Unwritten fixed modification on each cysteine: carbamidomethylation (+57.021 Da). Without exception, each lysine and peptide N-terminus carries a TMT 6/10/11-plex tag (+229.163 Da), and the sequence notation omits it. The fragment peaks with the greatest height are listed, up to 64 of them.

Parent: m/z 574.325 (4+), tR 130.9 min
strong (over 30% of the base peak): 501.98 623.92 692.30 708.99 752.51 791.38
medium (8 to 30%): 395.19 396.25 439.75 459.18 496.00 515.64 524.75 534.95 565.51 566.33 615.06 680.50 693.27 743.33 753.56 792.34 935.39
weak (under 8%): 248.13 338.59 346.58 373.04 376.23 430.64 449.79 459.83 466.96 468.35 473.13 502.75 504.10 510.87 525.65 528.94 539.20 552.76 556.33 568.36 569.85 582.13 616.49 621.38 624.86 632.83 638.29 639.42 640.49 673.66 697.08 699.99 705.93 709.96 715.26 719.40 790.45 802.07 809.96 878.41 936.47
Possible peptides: {"IYDAVSGIDTQIIYHK": "99%"}
Modifications: only the fixed ones
Chemical formula: C100[13C]8H170N22[15N]2O30
Intensity explained: 76%
Cleavages seen: 11 of 15
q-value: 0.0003
From protein: Laminin subunit alpha-4 (LAMA4, Q16363)
Protein's organism: Homo sapiens
Precursor neutral mass: 2293.271 Da
Explained peaks: 376.23 y1 | 395.19 y4 2+ | 396.25 b5 2+ | 439.75 b6 2+ | 501.98 y11 3+ | 515.64 b8-H2O 2+ or y6 2+ | 524.75 b8 2+ | 534.95 y12 3+ | 566.33 y7 2+ | 621.38 b3 | 623.92 y8 2+ | 632.83 b10 2+ | 680.50 y9 2+ | 692.30 b4 | 693.27 b4 13C | 708.99 y10 2+ | 743.33 y11-H2O 2+ | 752.51 y11 2+ | 791.38 b5 | 792.34 b5 13C | 802.07 y12 2+ | 809.96 b13 2+ | 878.41 b6 | 935.39 b7 | 936.47 b7 13C

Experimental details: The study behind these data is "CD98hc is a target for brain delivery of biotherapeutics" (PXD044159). Taxon: Homo sapiens. Enzyme used for proteolysis: trypsin. These are CID spectra acquired on Orbitrap Fusion. Expect fragment mass errors of up to 0.5 m/z.